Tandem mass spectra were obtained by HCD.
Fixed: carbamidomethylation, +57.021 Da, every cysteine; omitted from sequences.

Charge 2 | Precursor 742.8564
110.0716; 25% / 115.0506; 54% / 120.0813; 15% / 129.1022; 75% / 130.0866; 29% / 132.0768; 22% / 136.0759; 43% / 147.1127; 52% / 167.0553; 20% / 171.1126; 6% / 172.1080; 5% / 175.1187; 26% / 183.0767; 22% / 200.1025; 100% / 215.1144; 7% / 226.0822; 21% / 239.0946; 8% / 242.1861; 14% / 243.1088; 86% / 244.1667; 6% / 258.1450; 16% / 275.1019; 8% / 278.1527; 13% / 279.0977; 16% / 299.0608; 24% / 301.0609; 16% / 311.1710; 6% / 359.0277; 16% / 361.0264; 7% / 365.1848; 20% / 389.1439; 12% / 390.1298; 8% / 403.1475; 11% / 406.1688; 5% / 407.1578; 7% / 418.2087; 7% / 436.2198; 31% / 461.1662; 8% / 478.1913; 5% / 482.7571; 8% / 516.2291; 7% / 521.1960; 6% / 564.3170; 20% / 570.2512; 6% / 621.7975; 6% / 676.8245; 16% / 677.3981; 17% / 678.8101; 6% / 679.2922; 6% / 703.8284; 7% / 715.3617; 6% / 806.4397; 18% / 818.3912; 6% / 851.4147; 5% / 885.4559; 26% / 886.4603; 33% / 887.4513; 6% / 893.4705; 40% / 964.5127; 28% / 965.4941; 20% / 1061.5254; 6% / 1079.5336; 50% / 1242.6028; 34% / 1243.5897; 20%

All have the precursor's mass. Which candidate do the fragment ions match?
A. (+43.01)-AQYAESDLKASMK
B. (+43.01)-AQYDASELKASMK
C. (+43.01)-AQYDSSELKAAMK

Final answer: B, (+43.01)-AQYDASELKASMK. Count of matched b and y ions: 12 for A, 17 for B and 11 for C.

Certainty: 99%
Annotated peaks:
| m/z | ion |
|---|---|
| 243.11 | b2+ |
| 129.10 | y1-H2O+ |
| 115.05 | b1+ |
| 147.11 | y1+ |
| 1079.53 | y10+ |
| 136.08 | Y immonium |
| 893.47 | y8+ |
| 1242.60 | y11+ |
| 436.22 | y4+ |
| 130.09 | y1-NH3+ |
| 964.51 | y9+ |
| 226.08 | b2-NH3+ |
| 564.32 | y5+ |
| 365.18 | y3+ |
| 806.44 | y7+ |
| 677.40 | y6+ |
| 676.82 | y12-H2O++ |
| 279.10 | int YD |
| 242.19 | int LK |
| 278.15 | y2+ |
| 389.14 | b3-NH3+ |
| 482.76 | y9++ |
| 215.11 | a2+ |
| 418.21 | y4-H2O+ |
| 621.80 | y11++ |
| 521.20 | b4+ |
| 1061.53 | y10-H2O+ |
| 406.17 | b3+ |
| 478.19 | int QYDA |